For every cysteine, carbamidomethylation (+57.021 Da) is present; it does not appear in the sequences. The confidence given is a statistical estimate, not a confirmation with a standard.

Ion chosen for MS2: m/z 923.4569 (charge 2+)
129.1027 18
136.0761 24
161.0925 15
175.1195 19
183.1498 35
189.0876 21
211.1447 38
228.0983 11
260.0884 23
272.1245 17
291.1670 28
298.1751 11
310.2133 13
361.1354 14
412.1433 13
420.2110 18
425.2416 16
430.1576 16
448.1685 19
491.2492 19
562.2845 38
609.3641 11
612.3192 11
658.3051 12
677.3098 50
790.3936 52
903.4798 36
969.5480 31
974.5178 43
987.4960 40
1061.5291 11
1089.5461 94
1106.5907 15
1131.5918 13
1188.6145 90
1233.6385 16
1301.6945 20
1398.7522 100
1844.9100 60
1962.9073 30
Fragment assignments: 1398.7522 -> y14 | 1089.5461 -> y11 | 1188.6145 -> y12 | 790.3936 -> y8 | 677.3098 -> y7 | 974.5178 -> y10 | 211.1447 -> int PI | 562.2845 -> y6 | 903.4798 -> y9 | 183.1498 -> int PI-CO | 291.1670 -> y3 | 260.0884 -> int SGD | 189.0876 -> b2 | 1301.6945 -> y13 | 448.1685 -> b5 | 491.2492 -> y5 | 420.2110 -> y4 | 129.1027 -> y1-H2O | 272.1245 -> int AAE | 425.2416 -> int PIVD | 430.1576 -> b5-H2O | 161.0925 -> a2 | 361.1354 -> b4 | 310.2133 -> int PIV | 658.3051 -> b7 | 609.3641 -> int PIVDAL | 228.0983 -> b3-H2O | 298.1751 -> int SPI
Call: TSGDSPIVDALIDAAESGK 0.99
Modified residues: none
Formula: C77H128N20O32
Bonds covered: 14 of 18
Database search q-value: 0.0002
Source protein: Polyphosphate kinase (ppk, A0ABY3Z0C2)
Position in protein: 478-496
Species: Streptomyces rimosus
Observed mass: 1844.899 Da
Residues the ladder does not order: T1-S2, G3-D4, S17-K19

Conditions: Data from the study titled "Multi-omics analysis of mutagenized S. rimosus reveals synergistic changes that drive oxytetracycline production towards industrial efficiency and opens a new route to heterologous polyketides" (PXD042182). The sample was sourced from Streptomyces rimosus subsp. rimosus. Sample conditions: material: cells. The enzyme used for digestion was trypsin. MS/MS acquired on Q Exactive HF. Processing: isotope clusters collapsed and converted to charge 1; other peaks left as measured.